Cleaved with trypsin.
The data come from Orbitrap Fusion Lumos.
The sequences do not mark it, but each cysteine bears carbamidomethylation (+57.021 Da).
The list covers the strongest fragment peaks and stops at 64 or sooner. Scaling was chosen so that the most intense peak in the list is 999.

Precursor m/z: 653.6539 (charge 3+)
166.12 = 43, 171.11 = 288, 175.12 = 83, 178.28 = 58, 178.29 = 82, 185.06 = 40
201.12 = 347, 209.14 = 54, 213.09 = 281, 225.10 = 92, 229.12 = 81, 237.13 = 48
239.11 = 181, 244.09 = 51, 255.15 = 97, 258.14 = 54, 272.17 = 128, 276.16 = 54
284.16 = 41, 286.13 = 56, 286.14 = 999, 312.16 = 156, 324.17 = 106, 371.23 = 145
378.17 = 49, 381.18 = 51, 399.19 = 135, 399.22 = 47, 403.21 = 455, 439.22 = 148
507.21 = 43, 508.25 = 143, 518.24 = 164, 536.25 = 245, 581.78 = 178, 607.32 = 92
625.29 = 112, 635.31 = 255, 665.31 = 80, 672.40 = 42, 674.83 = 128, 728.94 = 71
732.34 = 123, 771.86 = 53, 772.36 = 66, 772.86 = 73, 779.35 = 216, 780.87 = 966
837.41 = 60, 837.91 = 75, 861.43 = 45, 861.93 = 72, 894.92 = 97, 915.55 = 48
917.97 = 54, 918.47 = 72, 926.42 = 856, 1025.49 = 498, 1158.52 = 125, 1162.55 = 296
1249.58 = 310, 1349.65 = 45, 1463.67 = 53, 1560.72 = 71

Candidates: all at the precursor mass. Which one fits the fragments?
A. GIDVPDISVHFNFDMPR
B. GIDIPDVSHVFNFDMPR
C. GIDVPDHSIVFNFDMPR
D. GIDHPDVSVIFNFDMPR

B; GIDIPDVSHVFNFDMPR. Matched fragment ions of the b and y series: 15 for A, 22 for B, 12 for C and 11 for D.

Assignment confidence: near certain, 99%
Annotation:
171.11: b2
175.12: y1
201.12: ID-CO internal
209.14: HV-CO internal
213.09: PD internal
225.10: SH internal
229.12: ID internal
237.13: HV internal
255.15: y2-NH3
258.14: a3
272.17: y2
286.14: b3
312.16: PDV internal
324.17: VSH internal
371.23: a4
381.18: y6-H2O++
399.19: PDVS internal
399.22: b4
403.21: y3
508.25: VFNF internal
518.24: y4
536.25: PDVSH internal
581.78: y9++
625.29: y10++
635.31: PDVSHV internal
665.31: y5
674.83: y11++
732.34: y12++
771.86: y13-H2O++
772.36: y13-NH3++
772.86: y13-NH3++ 13C
779.35: y6
780.87: y13++
837.41: y14++
837.91: y14++ 13C
894.92: y15++
926.42: y7
1025.49: y8
1162.55: y9
1249.58: y10
1463.67: y12
1560.72: y13